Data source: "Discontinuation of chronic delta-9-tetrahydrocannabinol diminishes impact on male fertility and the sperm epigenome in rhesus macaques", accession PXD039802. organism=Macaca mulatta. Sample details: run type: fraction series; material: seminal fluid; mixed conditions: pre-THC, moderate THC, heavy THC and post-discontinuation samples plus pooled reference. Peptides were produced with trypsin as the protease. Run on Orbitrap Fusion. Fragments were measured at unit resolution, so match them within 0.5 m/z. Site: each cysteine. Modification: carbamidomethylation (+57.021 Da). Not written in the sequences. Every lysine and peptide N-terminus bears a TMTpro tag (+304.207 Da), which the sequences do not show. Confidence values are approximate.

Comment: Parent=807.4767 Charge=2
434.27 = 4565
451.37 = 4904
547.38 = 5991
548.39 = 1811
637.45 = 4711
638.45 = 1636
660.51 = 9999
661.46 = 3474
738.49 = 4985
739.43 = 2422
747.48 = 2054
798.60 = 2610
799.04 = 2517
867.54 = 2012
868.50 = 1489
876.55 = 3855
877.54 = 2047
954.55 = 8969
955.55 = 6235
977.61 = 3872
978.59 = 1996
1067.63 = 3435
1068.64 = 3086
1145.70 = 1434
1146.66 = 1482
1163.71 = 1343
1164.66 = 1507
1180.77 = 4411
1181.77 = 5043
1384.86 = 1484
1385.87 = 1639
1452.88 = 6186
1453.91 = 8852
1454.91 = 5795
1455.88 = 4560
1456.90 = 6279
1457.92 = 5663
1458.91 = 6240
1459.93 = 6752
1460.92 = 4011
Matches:
#1 ELISETWK [very strong, 99%]
Formula: C62[13C]14H122N12[15N]4O21 | Calculated mass: 1612.9322 Da | Backbone bonds with an ion: 7 of 7
Peak assignments: 434.27 is b1; 451.37 is y1; 547.38 is b2; 548.39 is b2 13C; 637.45 is y2; 638.45 is y2 13C; 660.51 is b3; 661.46 is b3 13C; 738.49 is y3; 739.43 is y3 13C; 747.48 is b4; 798.60 is precursor-H2O^2; 867.54 is y4; 876.55 is b5; 877.54 is b5 13C; 954.55 is y5; 955.55 is y5 13C; 977.61 is b6; 978.59 is b6 13C; 1067.63 is y6; 1145.70 is b7-H2O; 1146.66 is b7-NH3; 1163.71 is b7; 1180.77 is y7